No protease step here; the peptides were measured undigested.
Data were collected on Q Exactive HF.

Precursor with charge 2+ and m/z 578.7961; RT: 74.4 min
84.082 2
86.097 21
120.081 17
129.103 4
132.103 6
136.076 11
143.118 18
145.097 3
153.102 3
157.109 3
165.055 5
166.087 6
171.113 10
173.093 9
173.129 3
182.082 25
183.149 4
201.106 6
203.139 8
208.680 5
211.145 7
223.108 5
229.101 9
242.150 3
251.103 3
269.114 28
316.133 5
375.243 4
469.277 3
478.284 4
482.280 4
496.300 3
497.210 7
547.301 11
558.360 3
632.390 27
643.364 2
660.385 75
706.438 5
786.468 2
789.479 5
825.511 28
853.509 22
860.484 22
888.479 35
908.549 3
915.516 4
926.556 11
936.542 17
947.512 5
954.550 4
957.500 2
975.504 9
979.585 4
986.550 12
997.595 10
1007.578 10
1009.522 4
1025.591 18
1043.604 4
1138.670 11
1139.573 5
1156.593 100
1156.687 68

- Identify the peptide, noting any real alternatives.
  RQVYLPMSY (99%)

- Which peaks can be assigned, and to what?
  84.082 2 unassigned
86.097 21 imm L/I
120.081 17 unassigned
129.103 4 unassigned
132.103 6 unassigned
136.076 11 imm Y
143.118 18 unassigned
145.097 3 unassigned
153.102 3 unassigned
157.109 3 unassigned
165.055 5 unassigned
166.087 6 unassigned
171.113 10 unassigned
173.093 9 unassigned
173.129 3 unassigned
182.082 25 y(1)
183.149 4 unassigned
201.106 6 unassigned
203.139 8 unassigned
208.680 5 unassigned
211.145 7 unassigned
223.108 5 unassigned
229.101 9 unassigned
242.150 3 unassigned
251.103 3 y(2)-H2O
269.114 28 y(2)
316.133 5 PMS internal
375.243 4 unassigned
469.277 3 unassigned
478.284 4 unassigned
482.280 4 unassigned
496.300 3 unassigned
497.210 7 y(4)
547.301 11 b(4)
558.360 3 unassigned
632.390 27 a(5)
643.364 2 b(5)-NH3
660.385 75 b(5)
706.438 5 unassigned
786.468 2 unassigned
789.479 5 unassigned
825.511 28 unassigned
853.509 22 unassigned
860.484 22 a(7)
888.479 35 b(7)
908.549 3 unassigned
915.516 4 unassigned
926.556 11 unassigned
936.542 17 unassigned
947.512 5 a(8)
954.550 4 unassigned
957.500 2 b(8)-H2O
975.504 9 b(8)
979.585 4 unassigned
986.550 12 unassigned
997.595 10 unassigned
1007.578 10 unassigned
1009.522 4 unassigned
1025.591 18 unassigned
1043.604 4 unassigned
1138.670 11 unassigned
1139.573 5 unassigned
1156.593 100 precursor
1156.687 68 unassigned
Probably mixed in: RPNKPLFTAL/2 at m/z 578.85, with y(1) 132.103 | y(2) 203.139 | b(4) 496.300 | b(6) 706.438 | b(7) 853.509 | b(8) 954.550 | b(9) 1025.591